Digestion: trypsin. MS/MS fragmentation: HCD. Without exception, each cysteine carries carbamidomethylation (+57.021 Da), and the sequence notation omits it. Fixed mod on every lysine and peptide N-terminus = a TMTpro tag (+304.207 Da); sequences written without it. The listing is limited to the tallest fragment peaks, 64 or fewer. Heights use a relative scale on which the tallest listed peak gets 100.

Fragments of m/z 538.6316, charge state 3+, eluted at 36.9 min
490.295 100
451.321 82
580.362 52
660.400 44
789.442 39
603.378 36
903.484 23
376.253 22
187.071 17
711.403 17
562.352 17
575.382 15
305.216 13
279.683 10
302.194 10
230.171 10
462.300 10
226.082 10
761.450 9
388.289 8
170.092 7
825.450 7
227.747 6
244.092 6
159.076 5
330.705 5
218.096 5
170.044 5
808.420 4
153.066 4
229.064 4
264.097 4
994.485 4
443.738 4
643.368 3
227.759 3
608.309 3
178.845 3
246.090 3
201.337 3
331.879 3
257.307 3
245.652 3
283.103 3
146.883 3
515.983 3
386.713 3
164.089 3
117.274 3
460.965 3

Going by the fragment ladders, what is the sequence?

For precursor m/z 538.6316 and charge 3+: neutral mass 1612.873 Da.

y fragments, read from the C-terminus, starting with one water and one proton (19.018):
y1 451.321: +432.303 = K(+304.21)
y2 580.362: +129.041 = E
y3 711.403: +131.041 = M
y4 825.450: +114.047 = N
Difference between MH+ and the last y ion: 788.43 = a stretch of undetermined residues

b fragments, read from the N-terminus, starting with one proton (1.007):
b1 376.253: +375.246 = A with the terminal +304.21
b2 490.295: +114.042 = N
b3 603.378: +113.083 = L/I
b4 660.400: +57.022 = G
b5 789.442: +129.042 = E
b6 903.484: +114.042 = N
From the final b ion to the full peptide (MH+, water subtracted): 692.39 = a stretch of undetermined residues

So the match is ANLGENMEK, and its mass works out to 1612.874 Da. These steps cannot tell L from I.

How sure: 0.99
Fragment annotation: 159.076 [int. GE-CO]; 187.071 [int. GE]; 218.096 [int. NM-CO]; 226.082 [int. EN-H2O]; 244.092 [int. EN]; 246.090 [int. NM]; 305.216 [tag ion]; 376.253 [b1]; 451.321 [y1]; 462.300 [a2]; 490.295 [b2]; 562.352 [y2-H2O]; 575.382 [a3]; 580.362 [y2]; 603.378 [b3]; 643.368 [b4-NH3]; 660.400 [b4]; 711.403 [y3]; 761.450 [a5]; 789.442 [b5]; 808.420 [y4-NH3]; 825.450 [y4]; 903.484 [b6]; 994.485 [y6-NH3]